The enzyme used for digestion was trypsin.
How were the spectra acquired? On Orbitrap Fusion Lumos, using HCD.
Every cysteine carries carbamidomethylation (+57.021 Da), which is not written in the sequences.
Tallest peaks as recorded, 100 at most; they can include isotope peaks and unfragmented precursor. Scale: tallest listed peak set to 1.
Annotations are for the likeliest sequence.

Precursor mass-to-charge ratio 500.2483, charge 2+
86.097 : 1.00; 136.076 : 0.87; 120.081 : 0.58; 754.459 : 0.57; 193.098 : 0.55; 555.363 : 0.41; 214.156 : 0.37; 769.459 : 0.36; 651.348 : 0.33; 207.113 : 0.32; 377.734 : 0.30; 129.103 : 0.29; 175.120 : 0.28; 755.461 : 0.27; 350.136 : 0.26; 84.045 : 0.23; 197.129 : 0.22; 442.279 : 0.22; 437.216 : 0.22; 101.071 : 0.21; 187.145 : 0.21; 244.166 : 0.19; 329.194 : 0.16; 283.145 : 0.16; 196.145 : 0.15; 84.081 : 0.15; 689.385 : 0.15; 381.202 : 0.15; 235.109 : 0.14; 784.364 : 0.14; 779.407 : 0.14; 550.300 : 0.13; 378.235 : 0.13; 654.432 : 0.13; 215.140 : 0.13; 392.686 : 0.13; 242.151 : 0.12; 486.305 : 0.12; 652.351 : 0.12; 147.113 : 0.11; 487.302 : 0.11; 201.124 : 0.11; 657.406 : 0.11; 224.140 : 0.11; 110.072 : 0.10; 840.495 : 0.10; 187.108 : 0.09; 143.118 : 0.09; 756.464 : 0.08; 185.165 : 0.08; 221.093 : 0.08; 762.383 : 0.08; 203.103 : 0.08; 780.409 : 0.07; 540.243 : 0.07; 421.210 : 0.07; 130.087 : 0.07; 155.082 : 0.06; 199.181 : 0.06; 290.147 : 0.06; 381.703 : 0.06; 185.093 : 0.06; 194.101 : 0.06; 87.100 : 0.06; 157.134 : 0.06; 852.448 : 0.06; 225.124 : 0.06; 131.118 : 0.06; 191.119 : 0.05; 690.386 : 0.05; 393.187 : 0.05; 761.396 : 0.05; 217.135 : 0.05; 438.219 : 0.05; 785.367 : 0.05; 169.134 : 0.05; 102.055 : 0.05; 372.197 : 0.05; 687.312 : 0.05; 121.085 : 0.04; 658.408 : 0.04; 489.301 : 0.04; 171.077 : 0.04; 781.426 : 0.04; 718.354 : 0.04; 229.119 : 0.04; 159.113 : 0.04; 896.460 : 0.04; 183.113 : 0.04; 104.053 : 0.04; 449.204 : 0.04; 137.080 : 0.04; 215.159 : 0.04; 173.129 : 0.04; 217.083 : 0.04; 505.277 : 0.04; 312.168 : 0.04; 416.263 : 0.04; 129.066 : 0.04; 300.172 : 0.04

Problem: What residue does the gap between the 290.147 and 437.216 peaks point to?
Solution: The residue matching the gap of 147.069 is phenylalanine (F), residue mass 147.068.

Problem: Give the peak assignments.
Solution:
175.120  y1+ +R
290.147  y2+ +D
437.216  y3+ +F
550.300  y4+ +I
651.348  y5+ +T
779.407  y6+ +Q
221.093  b2+ +GY
761.396  y6-H2O+
762.383  y6-NH3+
381.202  y6-H2O++
193.098  a2+
84.045  imm(Q-NH3)
86.097  imm(L/I)
101.071  imm(Q)
120.081  imm(F)
136.076  imm(Y)
87.100  imm(L/I) isotope
121.085  imm(F) isotope
137.080  imm(Y) isotope
194.101  a2+ isotope
381.703  y6-H2O++ isotope
438.219  y3+ isotope
652.351  y5+ isotope
780.409  y6+ isotope

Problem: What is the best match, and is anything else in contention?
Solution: GYQTIFDR
Posterior probability: 0.99